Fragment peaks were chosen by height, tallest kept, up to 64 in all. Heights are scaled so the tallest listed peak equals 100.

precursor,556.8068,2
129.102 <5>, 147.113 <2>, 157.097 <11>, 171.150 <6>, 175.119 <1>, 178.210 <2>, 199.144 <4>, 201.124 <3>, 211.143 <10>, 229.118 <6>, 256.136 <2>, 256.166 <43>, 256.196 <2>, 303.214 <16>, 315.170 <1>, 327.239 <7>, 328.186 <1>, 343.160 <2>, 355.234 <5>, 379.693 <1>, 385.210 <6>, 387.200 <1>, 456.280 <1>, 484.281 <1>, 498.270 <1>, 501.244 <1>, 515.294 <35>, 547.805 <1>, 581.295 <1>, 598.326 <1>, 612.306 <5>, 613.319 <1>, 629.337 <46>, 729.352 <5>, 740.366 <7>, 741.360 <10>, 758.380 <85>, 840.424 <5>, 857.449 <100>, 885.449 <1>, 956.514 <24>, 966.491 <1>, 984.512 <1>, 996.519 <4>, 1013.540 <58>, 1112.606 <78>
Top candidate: VGVVENPDRK
Confidence: 99%
Runners-up: none
Monoisotopic mass: 1111.5986 Da; Matched intensity: 95%; Bond coverage: 8 of 9; Measured neutral mass: 1111.599 Da; Peptide ends: one end was not made by the enzyme; Stretches of unproven order: P7-D8
Ions assigned: y1 at 147.113; y2 at 303.214; y4 at 515.294; y5 at 629.337; y5(2+) at 315.170; y6 at 758.380; y6(2+) at 379.693; y7 at 857.449; y8 at 956.514; y9 at 1013.540; b2 at 157.097; b3 at 256.166; b4 at 355.234; b5 at 484.281; b6 at 598.326; y4-NH3 at 498.270; y5-NH3 at 612.306; y6-H2O at 740.366; y6-NH3 at 741.360; y7-NH3 at 840.424; y9-NH3 at 996.519; b6-NH3 at 581.295; a2 at 129.102; a4 at 327.239; a5 at 456.280; precursor-H2O(2+) at 547.805; precursor at 1112.606; internal VV-CO at 171.150; internal VV at 199.144; internal VE-CO at 201.124; internal VE at 229.118; internal VVE at 328.186; internal VEN at 343.160; internal GVVE at 385.210

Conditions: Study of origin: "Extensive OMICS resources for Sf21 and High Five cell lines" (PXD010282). The study covers Spodoptera frugiperda and Trichoplusia ni. The sample: strain: High Five; material: cells; extract: tryptic peptides, high pH reversed-phase prefractionated; method: MaxQuant Andromeda peak list, HCD FTMS. Proteolytic enzyme: trypsin. Processing: isotope clusters collapsed and converted to charge 1; other peaks left as measured.